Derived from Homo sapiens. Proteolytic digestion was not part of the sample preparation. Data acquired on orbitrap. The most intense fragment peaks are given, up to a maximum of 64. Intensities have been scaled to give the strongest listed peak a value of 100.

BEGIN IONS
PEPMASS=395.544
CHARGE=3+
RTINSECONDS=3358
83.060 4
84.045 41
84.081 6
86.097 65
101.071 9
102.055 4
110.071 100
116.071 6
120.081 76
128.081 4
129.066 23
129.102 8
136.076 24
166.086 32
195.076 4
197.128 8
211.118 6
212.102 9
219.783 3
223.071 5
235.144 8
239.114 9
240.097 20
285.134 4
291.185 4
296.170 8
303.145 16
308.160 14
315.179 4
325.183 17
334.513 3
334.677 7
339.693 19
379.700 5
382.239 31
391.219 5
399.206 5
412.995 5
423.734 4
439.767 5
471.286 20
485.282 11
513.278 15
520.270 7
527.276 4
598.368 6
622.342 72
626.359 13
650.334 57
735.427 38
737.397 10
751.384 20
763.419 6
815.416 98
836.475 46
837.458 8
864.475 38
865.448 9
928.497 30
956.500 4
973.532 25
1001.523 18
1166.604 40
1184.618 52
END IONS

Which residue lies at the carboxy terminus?
Phenylalanine, i.e. F.

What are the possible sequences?
QQIGERGIHF [almost certain, 99%]

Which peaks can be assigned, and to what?
84.05 (imm(E-H2O)), 86.10 (imm(L/I)), 101.07 (a1), 102.06 (imm(E)), 110.07 (imm(H)), 120.08 (imm(F)), 166.09 (y1), 239.11 (b2-H2O), 240.10 (b2-NH3), 285.13 (y2-H2O), 303.15 (y2), 315.18 (y5^2), 379.70 (y6^2), 399.21 (y7-H2O^2), 520.27 (y9-NH3^2), 751.38 (b7-H2O), 815.42 (y7), 864.48 (b8-H2O), 865.45 (b8-NH3), 928.50 (y8), 1001.52 (b9-H2O), 1184.62 (p)

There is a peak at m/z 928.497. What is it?
The peak at m/z 928.497 is assigned to y8, which represents the last 8 residues (IGERGIHF), charge 1+.